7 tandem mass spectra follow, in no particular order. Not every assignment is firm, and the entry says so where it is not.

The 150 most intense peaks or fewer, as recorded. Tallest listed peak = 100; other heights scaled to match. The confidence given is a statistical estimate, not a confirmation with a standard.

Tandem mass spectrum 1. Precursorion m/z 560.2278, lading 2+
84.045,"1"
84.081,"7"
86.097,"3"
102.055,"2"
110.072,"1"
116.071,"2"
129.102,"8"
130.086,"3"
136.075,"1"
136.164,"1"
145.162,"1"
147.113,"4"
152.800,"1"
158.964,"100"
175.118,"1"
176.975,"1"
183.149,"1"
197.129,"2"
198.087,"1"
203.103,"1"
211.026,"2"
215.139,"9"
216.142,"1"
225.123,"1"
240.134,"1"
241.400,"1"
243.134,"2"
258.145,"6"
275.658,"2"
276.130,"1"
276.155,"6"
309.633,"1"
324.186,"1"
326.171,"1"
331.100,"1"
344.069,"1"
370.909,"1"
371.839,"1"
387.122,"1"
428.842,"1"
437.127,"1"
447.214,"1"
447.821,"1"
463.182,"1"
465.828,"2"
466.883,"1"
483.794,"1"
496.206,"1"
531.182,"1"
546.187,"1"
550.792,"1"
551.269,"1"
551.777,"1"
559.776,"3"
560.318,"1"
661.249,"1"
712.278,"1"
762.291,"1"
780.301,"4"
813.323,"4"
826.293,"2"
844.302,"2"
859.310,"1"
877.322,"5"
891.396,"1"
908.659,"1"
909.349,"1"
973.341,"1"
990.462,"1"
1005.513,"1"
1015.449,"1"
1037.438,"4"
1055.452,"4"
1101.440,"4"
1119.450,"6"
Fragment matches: 147.11 y1 +K, 276.16 y2 +E, 661.25 y5 +TM[Oxidation]D[Cation:Na], 877.32 y7 +TD, 243.13 b2 +EL, 844.30 b7, 973.34 b8 +E, 129.10 y1-H2O, 130.09 y1-NH3, 258.15 y2-H2O, 712.28 y6-CH4SO, 813.32 y7-CH4SO, 859.31 y7-H2O, 225.12 b2-H2O, 326.17 b3-H2O, 780.30 b7-CH4SO, 826.29 b7-H2O, 909.35 b8-CH4SO, 102.06 a1, 215.14 a2, 1119.45 parent, 84.05 immonium E-H2O, 84.08 immonium K-NH3, 86.10 immonium L/I, 216.14 a2 13C
Putative IDs: {"ELTDTM[Oxidation]DEK with a sodium ion in place of a proton (+21.982 Da); the site is not settled": "weak, 40%", "other": "weak, 60%"}

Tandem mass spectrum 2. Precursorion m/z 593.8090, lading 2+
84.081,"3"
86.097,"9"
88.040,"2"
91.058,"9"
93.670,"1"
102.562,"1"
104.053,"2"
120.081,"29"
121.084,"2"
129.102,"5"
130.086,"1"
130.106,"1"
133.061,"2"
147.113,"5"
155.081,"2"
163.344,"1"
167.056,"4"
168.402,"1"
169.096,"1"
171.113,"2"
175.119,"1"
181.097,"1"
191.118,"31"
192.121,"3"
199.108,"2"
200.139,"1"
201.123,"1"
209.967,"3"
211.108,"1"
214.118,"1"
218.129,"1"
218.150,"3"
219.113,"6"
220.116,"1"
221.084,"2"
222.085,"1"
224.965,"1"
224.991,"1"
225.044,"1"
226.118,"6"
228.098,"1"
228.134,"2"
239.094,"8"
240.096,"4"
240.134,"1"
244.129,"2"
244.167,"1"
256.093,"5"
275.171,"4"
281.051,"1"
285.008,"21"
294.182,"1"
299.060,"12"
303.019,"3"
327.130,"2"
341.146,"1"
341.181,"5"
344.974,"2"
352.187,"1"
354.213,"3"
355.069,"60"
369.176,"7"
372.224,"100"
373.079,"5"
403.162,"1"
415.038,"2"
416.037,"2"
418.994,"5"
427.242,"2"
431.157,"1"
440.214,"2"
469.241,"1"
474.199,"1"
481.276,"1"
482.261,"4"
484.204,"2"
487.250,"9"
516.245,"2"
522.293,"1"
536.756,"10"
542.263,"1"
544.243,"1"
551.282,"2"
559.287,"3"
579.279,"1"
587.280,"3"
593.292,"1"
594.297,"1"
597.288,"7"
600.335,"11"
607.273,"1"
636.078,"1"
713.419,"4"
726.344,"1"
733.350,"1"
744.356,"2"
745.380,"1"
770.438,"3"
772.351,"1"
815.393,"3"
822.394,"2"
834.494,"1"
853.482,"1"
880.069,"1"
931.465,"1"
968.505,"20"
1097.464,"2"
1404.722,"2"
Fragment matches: 147.11 y1 +K, 218.15 y2 +A, 275.17 y3 +G, 372.22 y4 +P, 487.25 y5 +D, 600.34 y6 +I, 713.42 y7 +L, 770.44 y8 +G, 853.48 y9 +T[Dehydrated], 427.24 y9^2, 968.51 y10 +D, 219.11 b2 +AF, 474.20 b5 +DT[Dehydrated]G, 587.28 b6 +L, 815.39 b8 +ID, 129.10 y1-H2O, 130.09 y1-NH3, 200.14 y2-H2O, 201.12 y2-NH3, 354.21 y4-H2O, 469.24 y5-H2O, 191.12 a2, 559.29 a6, 155.08 int(PG), 171.11 int(GL), 226.12 int(PGA), 256.09 int(DT[Dehydrated]G), 341.15 int(DPGA), 369.18 int(DT[Dehydrated]GL), 403.16 int(FDT[Dehydrated]G), 84.08 immonium K-NH3, 86.10 immonium L/I, 88.04 immonium D, 120.08 immonium F, 121.08 immonium F 13C, 130.11 y1-H2O 13C, 192.12 a2 13C, 220.12 b2 13C
Putative IDs: {"AFDT[Dehydrated]GLIDPGAK": "moderate, 80%", "AFD[Dehydrated]TGLIDPGAK": "very weak, 10%"}

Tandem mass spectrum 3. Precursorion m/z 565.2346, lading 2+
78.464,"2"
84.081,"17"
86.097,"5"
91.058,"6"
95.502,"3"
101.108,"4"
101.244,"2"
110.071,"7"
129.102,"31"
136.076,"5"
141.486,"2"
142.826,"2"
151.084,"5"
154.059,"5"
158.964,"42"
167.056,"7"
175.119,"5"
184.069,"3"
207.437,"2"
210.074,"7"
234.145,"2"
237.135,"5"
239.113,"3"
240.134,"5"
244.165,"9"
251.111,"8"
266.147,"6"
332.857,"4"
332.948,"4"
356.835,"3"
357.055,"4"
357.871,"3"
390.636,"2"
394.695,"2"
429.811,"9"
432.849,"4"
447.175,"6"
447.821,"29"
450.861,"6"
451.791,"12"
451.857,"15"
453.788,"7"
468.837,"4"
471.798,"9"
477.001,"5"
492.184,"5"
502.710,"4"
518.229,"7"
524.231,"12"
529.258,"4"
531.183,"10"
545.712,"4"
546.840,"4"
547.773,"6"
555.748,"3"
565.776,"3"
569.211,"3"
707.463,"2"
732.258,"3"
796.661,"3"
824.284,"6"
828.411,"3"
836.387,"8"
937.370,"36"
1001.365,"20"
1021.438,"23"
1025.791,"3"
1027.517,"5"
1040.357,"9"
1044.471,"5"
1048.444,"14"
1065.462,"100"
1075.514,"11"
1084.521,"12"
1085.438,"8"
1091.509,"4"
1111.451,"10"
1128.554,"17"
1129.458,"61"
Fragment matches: nothing assigned
Putative IDs: none found

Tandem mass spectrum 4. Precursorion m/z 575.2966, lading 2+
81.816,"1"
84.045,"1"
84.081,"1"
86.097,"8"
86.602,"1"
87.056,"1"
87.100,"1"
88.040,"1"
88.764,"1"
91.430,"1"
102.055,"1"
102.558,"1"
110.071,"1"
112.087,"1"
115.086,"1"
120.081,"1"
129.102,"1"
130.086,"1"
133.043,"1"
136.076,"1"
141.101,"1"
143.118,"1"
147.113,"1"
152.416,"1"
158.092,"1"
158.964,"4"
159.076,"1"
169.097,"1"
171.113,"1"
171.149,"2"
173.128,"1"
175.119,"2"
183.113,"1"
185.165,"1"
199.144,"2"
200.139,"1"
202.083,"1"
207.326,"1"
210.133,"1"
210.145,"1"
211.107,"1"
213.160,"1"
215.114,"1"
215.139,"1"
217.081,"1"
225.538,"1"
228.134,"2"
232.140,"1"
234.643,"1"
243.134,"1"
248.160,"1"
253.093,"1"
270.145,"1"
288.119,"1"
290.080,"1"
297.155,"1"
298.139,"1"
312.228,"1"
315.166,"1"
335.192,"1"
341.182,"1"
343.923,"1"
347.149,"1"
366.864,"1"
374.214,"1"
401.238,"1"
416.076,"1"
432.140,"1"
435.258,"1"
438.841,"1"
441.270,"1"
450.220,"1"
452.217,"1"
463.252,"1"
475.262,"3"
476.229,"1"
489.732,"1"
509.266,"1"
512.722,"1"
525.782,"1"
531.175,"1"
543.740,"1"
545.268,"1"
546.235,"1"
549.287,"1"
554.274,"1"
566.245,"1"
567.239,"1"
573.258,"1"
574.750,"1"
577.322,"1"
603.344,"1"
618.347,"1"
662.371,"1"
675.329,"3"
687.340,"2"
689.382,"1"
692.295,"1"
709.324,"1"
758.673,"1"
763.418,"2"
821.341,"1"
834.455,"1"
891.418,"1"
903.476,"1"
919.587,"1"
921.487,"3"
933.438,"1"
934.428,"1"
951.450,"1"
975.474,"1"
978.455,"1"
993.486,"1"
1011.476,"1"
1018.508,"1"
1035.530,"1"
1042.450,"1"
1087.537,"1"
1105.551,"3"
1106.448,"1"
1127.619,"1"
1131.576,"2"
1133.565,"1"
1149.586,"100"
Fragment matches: 175.12 y1 +R, 232.14 y2 +G, 374.21 y4 +AA, 475.26 y5 +T, 687.34 y7 +PD, 951.45 y9 +LE[Cation:Na], 476.23 y9^2, 199.14 b2 +VV, 312.23 b3 +L, 463.25 b4 +E[Cation:Na], 675.33 b6 +PD, 975.47 b10, 158.09 y1-NH3, 215.11 y2-NH3, 573.26 y6-NH3, 821.34 y8-NH3, 933.44 y9-H2O, 934.43 y9-NH3, 171.15 a2, 435.26 a4, 1149.59 parent, 86.10 immonium L/I, 88.04 immonium D, 112.09 immonium R-NH3, 87.10 immonium L/I 13C
Putative IDs: {"VVLEPDTAAGR with a sodium ion in place of a proton (+21.982 Da); the site is not settled": "weak, 40%", "other": "weak, 60%"}

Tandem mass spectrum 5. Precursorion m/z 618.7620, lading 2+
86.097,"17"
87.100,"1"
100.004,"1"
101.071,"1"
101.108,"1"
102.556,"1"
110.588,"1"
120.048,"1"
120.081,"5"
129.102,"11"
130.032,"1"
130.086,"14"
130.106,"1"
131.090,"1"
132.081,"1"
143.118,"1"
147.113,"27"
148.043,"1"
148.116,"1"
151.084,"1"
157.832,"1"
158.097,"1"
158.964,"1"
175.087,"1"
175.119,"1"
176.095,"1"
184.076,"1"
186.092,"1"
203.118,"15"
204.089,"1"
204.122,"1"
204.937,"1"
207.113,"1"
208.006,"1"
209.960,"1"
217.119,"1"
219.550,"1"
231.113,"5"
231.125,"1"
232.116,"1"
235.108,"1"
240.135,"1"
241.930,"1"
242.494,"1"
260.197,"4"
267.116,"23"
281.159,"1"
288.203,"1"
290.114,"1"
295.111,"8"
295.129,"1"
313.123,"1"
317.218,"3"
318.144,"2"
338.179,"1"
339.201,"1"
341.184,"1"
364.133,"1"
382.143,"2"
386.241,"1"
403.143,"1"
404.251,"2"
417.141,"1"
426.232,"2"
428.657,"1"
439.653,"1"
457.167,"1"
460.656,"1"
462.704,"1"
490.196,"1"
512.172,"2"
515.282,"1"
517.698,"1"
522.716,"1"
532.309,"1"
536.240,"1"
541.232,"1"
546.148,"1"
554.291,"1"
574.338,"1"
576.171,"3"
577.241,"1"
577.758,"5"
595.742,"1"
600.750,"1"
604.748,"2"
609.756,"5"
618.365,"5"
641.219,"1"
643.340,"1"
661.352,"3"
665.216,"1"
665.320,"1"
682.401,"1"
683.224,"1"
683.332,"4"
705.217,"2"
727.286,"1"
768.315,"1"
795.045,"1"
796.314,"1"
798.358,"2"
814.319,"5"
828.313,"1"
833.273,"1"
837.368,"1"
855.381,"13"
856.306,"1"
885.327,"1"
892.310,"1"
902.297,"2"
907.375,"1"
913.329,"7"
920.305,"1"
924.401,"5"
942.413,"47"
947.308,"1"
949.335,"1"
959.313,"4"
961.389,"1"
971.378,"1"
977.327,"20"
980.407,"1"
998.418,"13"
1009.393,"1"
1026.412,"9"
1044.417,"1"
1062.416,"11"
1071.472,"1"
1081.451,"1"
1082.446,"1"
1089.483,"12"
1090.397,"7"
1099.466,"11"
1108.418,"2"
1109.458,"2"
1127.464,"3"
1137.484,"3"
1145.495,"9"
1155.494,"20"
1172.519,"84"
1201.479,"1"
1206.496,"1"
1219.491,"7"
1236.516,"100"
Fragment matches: 147.11 y1 +K, 260.20 y2 +I, 317.22 y3 +G, 404.25 y4 +S, 532.31 y5 +Q, 661.35 y6 +E, 798.36 y7 +D[Cation:Na], 855.38 y8 +G, 942.41 y9 +S, 1089.48 y10 +F, 295.11 b2 +M[Oxidation]F, 382.14 b3 +S, 576.17 b5 +GD[Cation:Na], 705.22 b6 +E, 833.27 b7 +Q, 920.31 b8 +S, 977.33 b9 +G, 129.10 y1-H2O, 130.09 y1-NH3, 386.24 y4-H2O, 515.28 y5-NH3, 643.34 y6-H2O, 837.37 y8-H2O, 924.40 y9-H2O, 462.70 y9-H2O^2, 1071.47 y10-H2O, 536.24 y10-H2O^2, 231.11 b2-CH4SO, 318.14 b3-CH4SO, 364.13 b3-H2O, 512.17 b5-CH4SO, 641.22 b6-CH4SO, 856.31 b8-CH4SO, 902.30 b8-H2O, 913.33 b9-CH4SO, 959.31 b9-H2O, 1026.41 b10-CH4SO, 120.05 a1, 267.12 a2, 892.31 a8, 949.34 a9, 609.76 parent-H2O^2, 1236.52 parent, 207.11 int(FS-CO), 235.11 int(FS), 86.10 immonium L/I, 101.07 immonium Q, 101.11 immonium K, 120.08 immonium F, 87.10 immonium L/I 13C, 130.11 y1-H2O 13C, 131.09 y1-NH3 13C, 148.12 y1 13C, 232.12 b2-CH4SO 13C
Putative IDs: {"M[Oxidation]FSGDEQSGIK with a sodium ion in place of a proton (+21.982 Da) (unlocalised)": "strong, 90%"}

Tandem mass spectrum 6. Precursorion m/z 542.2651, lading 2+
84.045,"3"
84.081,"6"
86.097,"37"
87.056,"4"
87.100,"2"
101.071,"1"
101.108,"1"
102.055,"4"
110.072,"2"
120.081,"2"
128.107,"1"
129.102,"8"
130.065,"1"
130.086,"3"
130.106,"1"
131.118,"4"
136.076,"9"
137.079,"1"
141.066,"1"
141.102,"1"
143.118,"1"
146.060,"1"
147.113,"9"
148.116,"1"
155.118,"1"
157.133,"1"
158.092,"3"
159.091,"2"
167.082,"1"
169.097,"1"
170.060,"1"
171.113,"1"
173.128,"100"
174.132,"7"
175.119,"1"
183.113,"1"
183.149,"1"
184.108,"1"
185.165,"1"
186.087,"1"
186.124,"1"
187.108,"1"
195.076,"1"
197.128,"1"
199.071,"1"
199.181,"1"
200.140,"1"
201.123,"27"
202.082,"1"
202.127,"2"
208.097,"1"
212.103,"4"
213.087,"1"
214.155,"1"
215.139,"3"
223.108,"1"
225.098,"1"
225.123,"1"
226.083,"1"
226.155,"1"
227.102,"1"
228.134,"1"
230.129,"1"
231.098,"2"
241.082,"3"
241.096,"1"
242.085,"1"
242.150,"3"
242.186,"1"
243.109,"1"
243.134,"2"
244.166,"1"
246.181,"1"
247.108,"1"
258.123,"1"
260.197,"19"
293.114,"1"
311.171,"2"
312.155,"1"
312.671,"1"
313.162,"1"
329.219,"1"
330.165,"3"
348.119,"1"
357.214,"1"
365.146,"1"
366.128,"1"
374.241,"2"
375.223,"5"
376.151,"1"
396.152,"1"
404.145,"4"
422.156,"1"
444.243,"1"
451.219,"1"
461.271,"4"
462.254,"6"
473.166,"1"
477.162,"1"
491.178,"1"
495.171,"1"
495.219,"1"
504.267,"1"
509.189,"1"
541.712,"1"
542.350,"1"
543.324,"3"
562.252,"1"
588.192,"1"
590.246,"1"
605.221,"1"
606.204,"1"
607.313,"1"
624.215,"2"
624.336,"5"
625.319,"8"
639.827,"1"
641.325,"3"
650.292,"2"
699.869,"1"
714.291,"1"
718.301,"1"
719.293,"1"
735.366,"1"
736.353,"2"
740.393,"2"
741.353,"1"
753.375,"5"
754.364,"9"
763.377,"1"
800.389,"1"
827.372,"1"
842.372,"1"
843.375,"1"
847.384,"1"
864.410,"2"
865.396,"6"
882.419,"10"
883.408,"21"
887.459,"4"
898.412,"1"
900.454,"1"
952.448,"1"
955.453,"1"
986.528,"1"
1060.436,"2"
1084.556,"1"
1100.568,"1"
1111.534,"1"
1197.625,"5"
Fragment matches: 147.11 y1 +K, 260.20 y2 +L, 375.22 y3 +N[Deamidated], 462.25 y4 +S, 625.32 y5 +Y, 313.16 y5^2, 754.36 y6 +E, 883.41 y7 +E, 201.12 b2 +SL, 330.17 b3 +E, 129.10 y1-H2O, 130.09 y1-NH3, 242.19 y2-H2O, 357.21 y3-H2O, 444.24 y4-H2O, 607.31 y5-H2O, 736.35 y6-H2O, 865.40 y7-H2O, 183.11 b2-H2O, 312.16 b3-H2O, 173.13 a2, 215.14 int(LE-CO), 225.12 int(LE-H2O), 243.13 int(LE), 293.11 int(EY), 348.12 int(YSN[Deamidated]-H2O), 366.13 int(YSN[Deamidated]), 404.15 int(EEY-H2O), 422.16 int(EEY), 495.17 int(EYSN[Deamidated]), 509.19 int(EEYS), 84.05 immonium E-H2O, 84.08 immonium K-NH3, 86.10 immonium L/I, 101.11 immonium K, 102.06 immonium E, 136.08 immonium Y, 87.10 immonium L/I 13C, 130.11 y1-H2O 13C, 137.08 immonium Y 13C, 148.12 y1 13C, 174.13 a2 13C, 202.13 b2 13C
Putative IDs: {"SLEEYSN[Deamidated]LK": "strong, 90%"}
Calculated monoisotopic mass: 1082.5132 Da

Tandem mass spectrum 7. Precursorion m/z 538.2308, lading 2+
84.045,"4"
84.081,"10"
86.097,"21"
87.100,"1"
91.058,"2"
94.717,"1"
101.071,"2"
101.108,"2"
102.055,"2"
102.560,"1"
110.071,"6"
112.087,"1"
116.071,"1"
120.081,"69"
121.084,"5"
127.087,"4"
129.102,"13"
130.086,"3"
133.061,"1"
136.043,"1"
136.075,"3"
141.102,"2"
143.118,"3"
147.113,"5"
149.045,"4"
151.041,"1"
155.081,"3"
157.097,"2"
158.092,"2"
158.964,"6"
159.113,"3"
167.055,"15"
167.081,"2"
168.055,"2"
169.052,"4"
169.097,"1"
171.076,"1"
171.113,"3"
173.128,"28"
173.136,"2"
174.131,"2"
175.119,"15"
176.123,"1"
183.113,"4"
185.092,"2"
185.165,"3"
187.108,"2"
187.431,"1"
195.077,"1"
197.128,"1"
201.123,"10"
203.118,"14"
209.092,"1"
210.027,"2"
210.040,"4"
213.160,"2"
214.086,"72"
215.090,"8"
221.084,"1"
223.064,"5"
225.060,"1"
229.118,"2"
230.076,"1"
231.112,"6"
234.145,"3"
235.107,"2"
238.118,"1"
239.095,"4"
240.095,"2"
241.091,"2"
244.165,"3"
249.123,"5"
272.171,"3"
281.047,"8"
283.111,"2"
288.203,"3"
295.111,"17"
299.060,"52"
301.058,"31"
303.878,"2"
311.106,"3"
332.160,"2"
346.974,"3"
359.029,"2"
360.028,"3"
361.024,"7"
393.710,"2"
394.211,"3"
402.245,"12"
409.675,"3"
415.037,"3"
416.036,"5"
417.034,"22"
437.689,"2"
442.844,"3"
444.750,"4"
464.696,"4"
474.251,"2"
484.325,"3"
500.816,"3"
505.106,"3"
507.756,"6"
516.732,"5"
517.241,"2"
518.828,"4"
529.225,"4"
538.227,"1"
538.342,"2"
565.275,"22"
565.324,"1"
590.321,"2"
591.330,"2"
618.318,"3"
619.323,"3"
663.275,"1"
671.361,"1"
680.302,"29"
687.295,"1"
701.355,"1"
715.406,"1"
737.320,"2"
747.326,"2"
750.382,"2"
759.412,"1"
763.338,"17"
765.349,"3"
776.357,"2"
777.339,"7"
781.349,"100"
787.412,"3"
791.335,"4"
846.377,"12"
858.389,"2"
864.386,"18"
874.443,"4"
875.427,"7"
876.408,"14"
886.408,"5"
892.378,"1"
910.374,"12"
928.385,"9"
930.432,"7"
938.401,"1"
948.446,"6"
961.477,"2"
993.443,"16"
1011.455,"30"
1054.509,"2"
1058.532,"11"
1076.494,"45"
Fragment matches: 175.12 y1 +R, 288.20 y2 +L, 402.25 y4 +GG, 565.28 y5 +M[Dioxidation], 680.30 y6 +D, 781.35 y7 +T, 928.39 y8 +M[Oxidation], 464.70 y8^2, 295.11 b2 +FM[Oxidation], 158.09 y1-NH3, 663.28 y6-NH3, 763.34 y7-H2O, 864.39 y8-CH4SO, 910.37 y8-H2O, 231.11 b2-CH4SO, 332.16 b3-CH4SO, 529.23 parent-H2O^2, 538.23 parent^2, 86.10 immonium L/I, 112.09 immonium R-NH3, 120.08 immonium F, 87.10 immonium L/I 13C, 121.08 immonium F 13C, 176.12 y1 13C
Putative IDs: {"FM[Oxidation]TDM[Dioxidation]GGLR": "strong, 90%"}
Calculated monoisotopic mass: 1074.4474 Da

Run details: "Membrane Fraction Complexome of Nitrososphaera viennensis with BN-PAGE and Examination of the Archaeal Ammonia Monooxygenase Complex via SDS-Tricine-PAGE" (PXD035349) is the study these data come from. Sample origin: Nitrososphaera viennensis EN76. The study characterises the membrane protein complexes of the ammonia-oxidizing archaeon Nitrososphaera viennensis to determine the subunit composition of the ammonia monooxygenase (AMO) complex. Membrane proteins from bioreactor-grown cells were separated by blue native PAGE, and gel bands were analysed by proteomics. The main AMO band was further resolved by SDS-Tricine-PAGE, and an AmoC band was digested with trypsin, chymotrypsin or GluC to distinguish AmoC homologs. The enzyme used for digestion was trypsin. The experiment used Q Exactive HF as its mass spectrometer. Where isotope peaks gave a fragment's charge, it was converted to its singly charged m/z.